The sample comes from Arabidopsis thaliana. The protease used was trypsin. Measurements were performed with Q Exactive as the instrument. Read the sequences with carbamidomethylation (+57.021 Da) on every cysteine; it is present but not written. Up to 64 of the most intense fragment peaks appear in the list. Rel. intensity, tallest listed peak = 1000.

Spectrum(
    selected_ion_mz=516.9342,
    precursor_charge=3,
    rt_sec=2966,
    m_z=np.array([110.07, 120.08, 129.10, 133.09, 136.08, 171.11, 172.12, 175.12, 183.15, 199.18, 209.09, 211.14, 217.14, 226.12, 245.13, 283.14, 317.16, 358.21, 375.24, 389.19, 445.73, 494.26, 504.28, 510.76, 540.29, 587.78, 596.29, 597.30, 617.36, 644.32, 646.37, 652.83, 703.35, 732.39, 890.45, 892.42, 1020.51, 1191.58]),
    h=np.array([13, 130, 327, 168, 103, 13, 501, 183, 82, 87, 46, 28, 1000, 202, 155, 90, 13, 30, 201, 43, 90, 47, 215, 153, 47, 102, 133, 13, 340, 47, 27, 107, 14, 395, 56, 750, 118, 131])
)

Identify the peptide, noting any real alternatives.
MLIGNKCDLESIR
Conf.: confident, 99%

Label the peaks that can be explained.
y1+ 175.12
y3+ 375.24
y4+ 504.28
y5+ 617.36
y6+ 732.39
y7+ 892.42
y8+ 1020.51
y8++ 510.76
y10+ 1191.58
y10++ 596.29
y11++ 652.83
b2+ 245.13
b10++ 587.78
y11-NH3++ 644.32
a2+ 217.14
int IG 171.11

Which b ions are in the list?
b2 and b10.

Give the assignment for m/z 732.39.
At m/z 732.39: y6+, corresponding to the last 6 residues (DLESIR), charge 1+.

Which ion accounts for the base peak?
m/z 217.14 is identified as a2+, representing the first 2 residues (ML), charge 1+, minus CO.